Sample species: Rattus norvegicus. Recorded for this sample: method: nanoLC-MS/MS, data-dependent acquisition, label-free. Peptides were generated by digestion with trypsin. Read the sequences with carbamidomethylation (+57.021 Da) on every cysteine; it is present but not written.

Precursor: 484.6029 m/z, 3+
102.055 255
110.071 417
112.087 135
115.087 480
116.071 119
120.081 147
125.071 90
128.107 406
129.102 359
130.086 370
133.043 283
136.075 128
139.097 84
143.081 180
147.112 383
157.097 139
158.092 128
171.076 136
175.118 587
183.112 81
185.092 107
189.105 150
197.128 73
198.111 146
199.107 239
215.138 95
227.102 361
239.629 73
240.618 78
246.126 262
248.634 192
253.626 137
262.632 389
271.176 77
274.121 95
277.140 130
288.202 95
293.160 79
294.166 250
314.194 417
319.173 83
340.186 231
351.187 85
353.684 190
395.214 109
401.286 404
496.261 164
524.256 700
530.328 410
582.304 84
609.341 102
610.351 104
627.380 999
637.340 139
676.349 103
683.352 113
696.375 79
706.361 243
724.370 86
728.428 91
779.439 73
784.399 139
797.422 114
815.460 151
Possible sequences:
- RHTELSTPELLR - very high
Chemical formula: C62H106N20O20 | Calculated mass: 1450.7892 Da | Precursor error: -1.6 ppm | Bonds covered: 10 of 11 | Source protein: Afamin (Afm, P36953) | Species: Rattus norvegicus | Residues whose order the peaks leave open: R1-H2
Peak assignments: Imm-E = 102.055, Imm-H = 110.071, Imm-R-NH3 = 112.087, y1-NH3 = 158.092, y1 = 175.118, b3-H2O^2 = 189.105, b3^2 = 198.111, TP internal = 199.107, PE internal = 227.102, b4-H2O^2 = 253.626, b4^2 = 262.632, y2-NH3 = 271.176, b2-NH3 = 277.140, y2 = 288.202, b2 = 294.166, y5^2 = 314.194, b5^2 = 319.173, PEL internal = 340.186, b6-H2O^2 = 353.684, b3 = 395.214, y3 = 401.286, a4 = 496.261, b4 = 524.256, y4 = 530.328, a5 = 609.341, y5-NH3 = 610.351, y5 = 627.380, b5 = 637.340, a6 = 696.375, b6-H2O = 706.361, b6 = 724.370, y6 = 728.428, y7 = 815.460